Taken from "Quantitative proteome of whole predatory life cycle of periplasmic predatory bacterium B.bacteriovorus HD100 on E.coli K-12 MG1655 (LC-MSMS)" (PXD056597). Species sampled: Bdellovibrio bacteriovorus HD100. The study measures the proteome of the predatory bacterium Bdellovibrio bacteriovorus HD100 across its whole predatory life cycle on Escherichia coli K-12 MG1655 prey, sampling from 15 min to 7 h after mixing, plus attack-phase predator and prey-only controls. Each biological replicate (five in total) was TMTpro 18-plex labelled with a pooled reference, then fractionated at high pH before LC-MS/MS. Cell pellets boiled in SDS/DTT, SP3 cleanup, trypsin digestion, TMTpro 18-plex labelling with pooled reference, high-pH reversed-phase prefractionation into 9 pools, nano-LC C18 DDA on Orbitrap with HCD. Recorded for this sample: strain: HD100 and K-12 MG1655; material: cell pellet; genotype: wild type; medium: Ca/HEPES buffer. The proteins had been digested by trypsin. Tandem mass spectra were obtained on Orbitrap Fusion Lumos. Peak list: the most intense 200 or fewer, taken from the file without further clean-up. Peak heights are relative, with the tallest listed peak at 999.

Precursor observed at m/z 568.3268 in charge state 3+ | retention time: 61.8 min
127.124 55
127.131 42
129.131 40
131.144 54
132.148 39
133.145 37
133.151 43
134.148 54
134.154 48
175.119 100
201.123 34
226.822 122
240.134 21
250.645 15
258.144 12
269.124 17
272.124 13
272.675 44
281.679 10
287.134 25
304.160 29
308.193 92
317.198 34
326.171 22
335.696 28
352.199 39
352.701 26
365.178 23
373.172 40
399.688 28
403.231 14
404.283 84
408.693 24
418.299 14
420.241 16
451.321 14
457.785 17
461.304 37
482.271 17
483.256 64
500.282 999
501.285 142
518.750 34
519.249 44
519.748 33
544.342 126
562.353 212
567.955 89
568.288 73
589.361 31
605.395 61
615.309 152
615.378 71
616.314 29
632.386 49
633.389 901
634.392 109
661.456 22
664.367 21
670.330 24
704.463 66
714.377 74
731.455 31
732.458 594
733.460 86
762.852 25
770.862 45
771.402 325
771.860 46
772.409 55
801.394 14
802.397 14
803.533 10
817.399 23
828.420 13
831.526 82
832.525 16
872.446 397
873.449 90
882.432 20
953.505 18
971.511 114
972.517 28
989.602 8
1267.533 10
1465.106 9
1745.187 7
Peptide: [+304.2071]-VGTAVVTGVDPVER
Certainty: 99%
Modified residues: a TMTpro tag on the N-terminus; Elemental formula: C68[13C]7H128N18[15N]2O24; Calculated monoisotopic mass: 1701.9586 Da; Precursor error: -0.0 ppm; Intensity explained: 82%; Protein's organism: Bdellovibrio bacteriovorus; Precursor neutral mass: 1701.959 Da
Fragment matches:
175.119 y1
304.160 y2
403.231 y3
500.282 y4
250.645 y4^2
615.309 y5
714.377 y6
771.402 y7
872.446 y8
971.511 y9
404.283 b1
461.304 b2
562.353 b3
633.389 b4
732.458 b5
831.526 b6
989.602 b8
287.134 y2-NH3
482.271 y4-H2O
483.256 y4-NH3
953.505 y9-H2O
544.342 b3-H2O
615.378 b4-H2O
605.395 a4
704.463 a5
803.533 a6
201.123 internal-VT
240.134 internal-VTG-H2O
258.144 internal-VTG
272.124 internal-GVD
326.171 internal-PVE
373.172 internal-TGVD
127.124 reporter ion
127.131 reporter ion
129.131 reporter ion
131.144 reporter ion
132.148 reporter ion
133.145 reporter ion
133.151 reporter ion
134.148 reporter ion
134.154 reporter ion
501.285 y4 13C
616.314 y5 13C
634.392 b4 13C
733.460 b5 13C
772.409 y7 13C
832.525 b6 13C
873.449 y8 13C
972.517 y9 13C